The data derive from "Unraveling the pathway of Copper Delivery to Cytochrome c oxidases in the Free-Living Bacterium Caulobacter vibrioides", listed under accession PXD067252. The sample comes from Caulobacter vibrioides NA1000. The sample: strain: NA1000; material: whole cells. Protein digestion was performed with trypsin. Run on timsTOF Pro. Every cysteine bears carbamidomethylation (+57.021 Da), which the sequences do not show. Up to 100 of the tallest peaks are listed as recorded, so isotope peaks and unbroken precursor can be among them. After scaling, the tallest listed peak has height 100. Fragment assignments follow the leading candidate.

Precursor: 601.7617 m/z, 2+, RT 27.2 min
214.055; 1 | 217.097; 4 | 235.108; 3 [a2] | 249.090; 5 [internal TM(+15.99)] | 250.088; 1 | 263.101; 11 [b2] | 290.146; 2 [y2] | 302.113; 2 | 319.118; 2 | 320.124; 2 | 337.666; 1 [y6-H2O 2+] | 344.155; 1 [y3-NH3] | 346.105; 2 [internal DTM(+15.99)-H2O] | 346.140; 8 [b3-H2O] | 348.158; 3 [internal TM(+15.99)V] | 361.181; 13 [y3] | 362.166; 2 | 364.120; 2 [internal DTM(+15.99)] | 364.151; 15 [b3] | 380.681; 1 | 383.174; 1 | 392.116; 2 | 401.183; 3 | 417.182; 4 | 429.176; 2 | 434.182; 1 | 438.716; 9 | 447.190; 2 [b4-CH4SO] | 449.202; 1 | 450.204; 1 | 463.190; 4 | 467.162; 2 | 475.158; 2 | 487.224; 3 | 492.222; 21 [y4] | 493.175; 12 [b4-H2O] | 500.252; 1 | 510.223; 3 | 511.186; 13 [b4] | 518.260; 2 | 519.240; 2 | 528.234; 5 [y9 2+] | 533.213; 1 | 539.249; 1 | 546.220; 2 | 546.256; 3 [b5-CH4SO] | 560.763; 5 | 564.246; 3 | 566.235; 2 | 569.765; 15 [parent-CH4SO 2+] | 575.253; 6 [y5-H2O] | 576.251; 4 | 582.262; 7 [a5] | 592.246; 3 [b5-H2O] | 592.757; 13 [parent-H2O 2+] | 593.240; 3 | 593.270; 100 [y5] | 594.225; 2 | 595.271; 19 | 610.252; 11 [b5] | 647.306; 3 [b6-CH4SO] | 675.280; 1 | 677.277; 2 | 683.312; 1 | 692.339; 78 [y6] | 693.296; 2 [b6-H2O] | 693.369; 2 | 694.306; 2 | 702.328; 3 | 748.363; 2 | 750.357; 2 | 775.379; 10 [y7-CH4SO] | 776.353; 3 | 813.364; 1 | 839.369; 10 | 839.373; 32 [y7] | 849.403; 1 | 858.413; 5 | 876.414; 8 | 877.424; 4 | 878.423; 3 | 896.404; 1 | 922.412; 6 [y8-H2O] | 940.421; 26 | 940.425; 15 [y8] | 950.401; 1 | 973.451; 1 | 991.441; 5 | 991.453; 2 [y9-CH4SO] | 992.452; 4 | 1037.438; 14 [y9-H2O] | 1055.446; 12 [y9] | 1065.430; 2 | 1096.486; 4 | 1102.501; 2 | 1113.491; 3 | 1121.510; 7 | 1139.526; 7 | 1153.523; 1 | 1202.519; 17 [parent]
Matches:
#1 FDTM(+15.99)VTMADR (0.99)
Monoisotopic mass: 1201.5107 Da
Mass error: -1.6 ppm
Explained intensity: 69%
Bonds covered: 8 of 9
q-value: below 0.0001
Protein match: Glutamine synthetase (glnA, A0A0H3C9D7)
Protein positions: 226-235
Species: Caulobacter vibrioides
Measured neutral mass: 1201.509 Da